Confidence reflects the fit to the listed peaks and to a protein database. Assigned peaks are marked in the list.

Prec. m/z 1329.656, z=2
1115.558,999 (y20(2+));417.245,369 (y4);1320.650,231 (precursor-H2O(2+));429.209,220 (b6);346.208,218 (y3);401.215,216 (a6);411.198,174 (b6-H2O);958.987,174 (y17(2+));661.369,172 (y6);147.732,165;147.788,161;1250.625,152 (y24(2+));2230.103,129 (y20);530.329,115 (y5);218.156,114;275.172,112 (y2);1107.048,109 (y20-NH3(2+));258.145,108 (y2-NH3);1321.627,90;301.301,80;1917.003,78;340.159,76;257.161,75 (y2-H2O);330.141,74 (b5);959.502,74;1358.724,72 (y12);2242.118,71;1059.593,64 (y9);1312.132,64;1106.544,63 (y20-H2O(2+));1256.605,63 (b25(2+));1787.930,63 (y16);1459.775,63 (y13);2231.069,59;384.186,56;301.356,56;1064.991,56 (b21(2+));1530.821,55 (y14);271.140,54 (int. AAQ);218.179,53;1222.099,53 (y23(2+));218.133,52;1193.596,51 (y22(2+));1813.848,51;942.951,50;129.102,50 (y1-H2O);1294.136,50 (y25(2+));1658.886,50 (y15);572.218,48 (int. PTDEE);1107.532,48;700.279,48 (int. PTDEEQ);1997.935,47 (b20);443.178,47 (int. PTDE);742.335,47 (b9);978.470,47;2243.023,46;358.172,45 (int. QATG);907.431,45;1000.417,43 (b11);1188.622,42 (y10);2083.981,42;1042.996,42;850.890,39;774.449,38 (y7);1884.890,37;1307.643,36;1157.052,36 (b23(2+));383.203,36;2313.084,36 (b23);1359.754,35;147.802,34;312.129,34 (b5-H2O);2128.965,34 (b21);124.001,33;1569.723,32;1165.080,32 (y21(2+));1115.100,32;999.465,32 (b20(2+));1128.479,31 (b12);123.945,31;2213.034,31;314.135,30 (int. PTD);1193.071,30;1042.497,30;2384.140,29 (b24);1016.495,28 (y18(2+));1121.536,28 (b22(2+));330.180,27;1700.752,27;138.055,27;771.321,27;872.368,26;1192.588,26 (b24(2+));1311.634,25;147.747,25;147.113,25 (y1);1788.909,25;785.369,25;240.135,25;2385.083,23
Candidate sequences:
#1 ASGGGVPTDEEQATGLEREIMIAAQK - confident
Formula: C110H184N32O42S | Calculated mass: 2657.2967 Da | Explained intensity: 69% | Cleavages seen: 22 of 25 | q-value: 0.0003 | Precursor neutral mass: 2657.297 Da | Cleavage: one end was not made by the enzyme | Order not shown by the fragments: P7-T8, G15-L16, R18-E19

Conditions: The sample under study is from Mus musculus. Conditions of this sample: strain: C57BL/10J; extract: SDS lysate, MED FASP LysC and trypsin digest. Protease for the digest: trypsin. Tandem mass spectra were obtained on Q Exactive HF by means of HCD fragmentation.